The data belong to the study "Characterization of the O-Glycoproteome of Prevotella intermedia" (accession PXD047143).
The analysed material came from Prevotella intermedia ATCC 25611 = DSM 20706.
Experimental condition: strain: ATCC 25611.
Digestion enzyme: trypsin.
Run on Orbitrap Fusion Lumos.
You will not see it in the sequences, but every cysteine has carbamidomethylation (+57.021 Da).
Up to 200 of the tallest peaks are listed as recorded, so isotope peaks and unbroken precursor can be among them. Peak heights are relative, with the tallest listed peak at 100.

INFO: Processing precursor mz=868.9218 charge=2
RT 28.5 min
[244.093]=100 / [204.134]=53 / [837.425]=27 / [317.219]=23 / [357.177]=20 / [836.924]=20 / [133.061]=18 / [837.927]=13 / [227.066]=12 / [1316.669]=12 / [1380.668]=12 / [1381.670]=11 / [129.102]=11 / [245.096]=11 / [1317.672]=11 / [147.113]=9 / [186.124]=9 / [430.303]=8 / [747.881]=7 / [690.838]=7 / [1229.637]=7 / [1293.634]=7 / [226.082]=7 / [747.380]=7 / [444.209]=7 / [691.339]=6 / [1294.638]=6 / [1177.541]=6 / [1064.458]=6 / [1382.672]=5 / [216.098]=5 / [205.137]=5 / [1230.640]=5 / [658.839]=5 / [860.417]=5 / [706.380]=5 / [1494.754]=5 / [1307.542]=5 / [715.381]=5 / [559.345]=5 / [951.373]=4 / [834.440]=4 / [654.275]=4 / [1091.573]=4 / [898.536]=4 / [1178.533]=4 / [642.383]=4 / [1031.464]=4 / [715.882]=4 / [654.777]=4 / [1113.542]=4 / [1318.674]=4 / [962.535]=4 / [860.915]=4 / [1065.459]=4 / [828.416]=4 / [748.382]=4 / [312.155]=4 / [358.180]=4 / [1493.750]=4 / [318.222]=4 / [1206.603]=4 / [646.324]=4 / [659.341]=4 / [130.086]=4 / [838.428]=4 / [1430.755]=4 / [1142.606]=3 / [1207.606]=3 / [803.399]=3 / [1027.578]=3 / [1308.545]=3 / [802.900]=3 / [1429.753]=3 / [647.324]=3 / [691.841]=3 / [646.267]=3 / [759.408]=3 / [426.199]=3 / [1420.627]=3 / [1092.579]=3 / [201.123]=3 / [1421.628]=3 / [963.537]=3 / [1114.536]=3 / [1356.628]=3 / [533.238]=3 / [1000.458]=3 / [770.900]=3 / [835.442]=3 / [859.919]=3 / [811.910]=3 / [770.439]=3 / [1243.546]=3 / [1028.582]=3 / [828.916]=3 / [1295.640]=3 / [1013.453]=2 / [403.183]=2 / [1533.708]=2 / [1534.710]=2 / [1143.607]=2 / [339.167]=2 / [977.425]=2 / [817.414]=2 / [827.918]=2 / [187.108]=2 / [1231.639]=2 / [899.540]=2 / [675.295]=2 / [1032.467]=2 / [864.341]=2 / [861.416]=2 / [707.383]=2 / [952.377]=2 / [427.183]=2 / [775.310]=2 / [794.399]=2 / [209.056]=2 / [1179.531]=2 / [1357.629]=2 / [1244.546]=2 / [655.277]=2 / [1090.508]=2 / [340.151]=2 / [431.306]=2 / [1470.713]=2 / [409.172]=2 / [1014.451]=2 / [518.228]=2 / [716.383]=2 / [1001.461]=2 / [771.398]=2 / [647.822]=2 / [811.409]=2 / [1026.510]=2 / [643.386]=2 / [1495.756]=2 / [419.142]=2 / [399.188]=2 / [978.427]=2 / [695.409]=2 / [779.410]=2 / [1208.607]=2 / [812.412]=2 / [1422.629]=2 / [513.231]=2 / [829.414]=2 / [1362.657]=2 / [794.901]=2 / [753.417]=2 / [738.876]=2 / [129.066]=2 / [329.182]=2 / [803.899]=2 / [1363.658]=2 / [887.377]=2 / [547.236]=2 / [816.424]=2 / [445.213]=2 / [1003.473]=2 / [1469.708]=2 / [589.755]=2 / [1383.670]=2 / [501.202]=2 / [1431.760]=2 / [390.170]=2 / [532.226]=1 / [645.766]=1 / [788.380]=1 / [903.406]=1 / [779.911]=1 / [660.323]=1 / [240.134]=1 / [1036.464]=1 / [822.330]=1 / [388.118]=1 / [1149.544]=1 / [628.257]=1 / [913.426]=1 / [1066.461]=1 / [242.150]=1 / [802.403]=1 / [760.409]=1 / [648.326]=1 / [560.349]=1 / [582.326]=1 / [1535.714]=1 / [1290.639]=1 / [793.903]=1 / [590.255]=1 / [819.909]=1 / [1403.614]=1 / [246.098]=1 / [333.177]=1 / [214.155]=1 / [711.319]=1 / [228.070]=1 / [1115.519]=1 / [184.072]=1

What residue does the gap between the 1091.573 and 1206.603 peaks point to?
A difference of 115.030 is observed; it matches aspartate (D), residue mass 115.027.

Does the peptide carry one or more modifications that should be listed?
Yes. The peptide carries the following: oxidation on M10.

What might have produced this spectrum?
DQLSSDEKQM(+15.99)ELIGK
Match probability: 99%
Alternative assignments: n/a

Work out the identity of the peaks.
129.102 [y1-H2O] | 130.086 [y1-NH3] | 147.113 [y1] | 186.124 [y2-H2O] | 187.108 [y2-NH3] | 201.123 [int. LS] | 204.134 [y2] | 205.137 [y2 isotope] | 214.155 [int. QL-CO] | 216.098 [a2] | 226.082 [b2-H2O] | 227.066 [b2-NH3] | 228.070 [b2-NH3 isotope] | 242.150 [int. QL] | 244.093 [b2] | 245.096 [b2 isotope] | 246.098 [b2 2nd isotope] | 317.219 [y3] | 318.222 [y3 isotope] | 329.182 [a3] | 339.167 [b3-H2O] | 340.151 [b3-NH3] | 357.177 [b3] | 358.180 [b3 isotope] | 390.170 [int. M(+15.99)EL] | 403.183 [int. LSSD] | 419.142 [int. SSDE] | 426.199 [b4-H2O] | 427.183 [b4-NH3] | 430.303 [y4] | 431.306 [y4 isotope] | 444.209 [b4] | 445.213 [b4 isotope] | 513.231 [b5-H2O] | 518.228 [int. QM(+15.99)EL] | 533.238 [int. EKQM(+15.99)] | 559.345 [y5] | 560.349 [y5 isotope] | 589.755 [b10^2+] | 590.255 [b10^2+ isotope] | 628.257 [b6-H2O] | 642.383 [y6-CH4SO] | 643.386 [y6-CH4SO isotope] | 645.766 [b11-NH3^2+] | 646.267 [b6] | 654.275 [b11^2+] | 654.777 [b11^2+ isotope] | 655.277 [b11^2+ 2nd isotope] | 658.839 [y12-CH4SO^2+] | 659.341 [y12-CH4SO^2+ isotope] | 690.838 [y12^2+] | 691.339 [y12^2+ isotope] | 691.841 [y12^2+ 2nd isotope] | 706.380 [y6] | 707.383 [y6 isotope] | 715.381 [y13-CH4SO^2+] | 715.882 [y13-CH4SO^2+ isotope] | 716.383 [y13-CH4SO^2+ 2nd isotope] | 747.380 [y13^2+] | 747.881 [y13^2+ isotope] | 748.382 [y13^2+ 2nd isotope] | 770.439 [y7-CH4SO] | 775.310 [b7] | 779.410 [y14-CH4SO^2+] | 779.911 [y14-CH4SO^2+ isotope] | 802.403 [y14-H2O^2+] | 802.900 [y14-NH3^2+] | 803.399 [y14-NH3^2+ isotope] | 803.899 [y14-NH3^2+ 2nd isotope] | 811.409 [y14^2+] | 811.910 [y14^2+ isotope] | 812.412 [y14^2+ 2nd isotope] | 816.424 [y7-H2O] | 817.414 [y7-NH3] | 834.440 [y7] | 835.442 [y7 isotope] | 836.924 [prec-CH4SO^2+] | 837.425 [prec-CH4SO^2+ isotope] | 837.927 [prec-CH4SO^2+ 2nd isotope] | 838.428 [prec-CH4SO^2+ 3rd isotope] | 859.919 [prec-H2O^2+] | 860.417 [prec-NH3^2+] | 860.915 [prec-NH3^2+ isotope] | 861.416 [prec-NH3^2+ 2nd isotope] | 898.536 [y8-CH4SO] | 899.540 [y8-CH4SO isotope] | 903.406 [b8] | 962.535 [y8] | 963.537 [y8 isotope] | 1003.473 [a9] | 1013.453 [b9-H2O] | 1014.451 [b9-H2O isotope] | 1027.578 [y9-CH4SO] | 1028.582 [y9-CH4SO isotope] | 1031.464 [b9] | 1032.467 [b9 isotope] | 1091.573 [y9] | 1092.579 [y9 isotope] | 1142.606 [y10-CH4SO] | 1143.607 [y10-CH4SO isotope] | 1206.603 [y10] | 1207.606 [y10 isotope] | 1208.607 [y10 2nd isotope] | 1229.637 [y11-CH4SO] | 1230.640 [y11-CH4SO isotope] | 1231.639 [y11-CH4SO 2nd isotope] | 1243.546 [b11-CH4SO] | 1244.546 [b11-CH4SO isotope] | 1293.634 [y11] | 1294.638 [y11 isotope] | 1295.640 [y11 2nd isotope] | 1307.542 [b11] | 1308.545 [b11 isotope] | 1316.669 [y12-CH4SO] | 1317.672 [y12-CH4SO isotope] | 1318.674 [y12-CH4SO 2nd isotope] | 1356.628 [b12-CH4SO] | 1357.629 [b12-CH4SO isotope] | 1362.657 [y12-H2O] | 1363.658 [y12-H2O isotope] | 1380.668 [y12] | 1381.670 [y12 isotope] | 1382.672 [y12 2nd isotope] | 1383.670 [y12 3rd isotope] | 1420.627 [b12] | 1421.628 [b12 isotope] | 1422.629 [b12 2nd isotope] | 1429.753 [y13-CH4SO] | 1430.755 [y13-CH4SO isotope] | 1431.760 [y13-CH4SO 2nd isotope] | 1469.708 [b13-CH4SO] | 1470.713 [b13-CH4SO isotope] | 1493.750 [y13] | 1494.754 [y13 isotope] | 1495.756 [y13 2nd isotope] | 1533.708 [b13] | 1534.710 [b13 isotope] | 1535.714 [b13 2nd isotope]

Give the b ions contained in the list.
b2, b3, b4, b6, b7, b8, b9, b10, b11, b12 and b13.

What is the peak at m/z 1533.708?
m/z 1533.708: b13, the first 13 residues (DQLSSDEKQMELI), charge 1+.

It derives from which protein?
ATP synthase subunit b (atpF, A0A2M8MAV3), residues 142 to 156.

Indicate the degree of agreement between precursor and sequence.
The calculated m/z equals 868.9222; accordingly, the error equals -0.5 ppm.